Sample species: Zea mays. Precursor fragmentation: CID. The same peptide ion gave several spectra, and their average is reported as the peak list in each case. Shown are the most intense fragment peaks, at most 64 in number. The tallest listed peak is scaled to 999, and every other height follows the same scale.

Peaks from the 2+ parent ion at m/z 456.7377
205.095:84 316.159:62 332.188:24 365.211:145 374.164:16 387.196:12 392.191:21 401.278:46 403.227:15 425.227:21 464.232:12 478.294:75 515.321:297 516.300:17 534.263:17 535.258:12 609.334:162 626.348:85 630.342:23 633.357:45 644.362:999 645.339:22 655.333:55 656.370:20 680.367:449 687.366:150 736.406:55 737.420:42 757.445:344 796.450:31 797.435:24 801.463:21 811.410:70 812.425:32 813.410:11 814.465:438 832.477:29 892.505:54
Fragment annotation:
ion	m/z
y3	365.211
y4	478.294
y5	609.334
y6	680.367
y7	811.410
a2	205.095
AMI internal	316.159
IFA internal	332.188
MIF internal	392.191
y7 M+1	812.425
Matches:
- TMAMIFAK: 0.99
Modified residues: none | Formula: C41H69N9O10S2 | Order taken from the database: F6-K8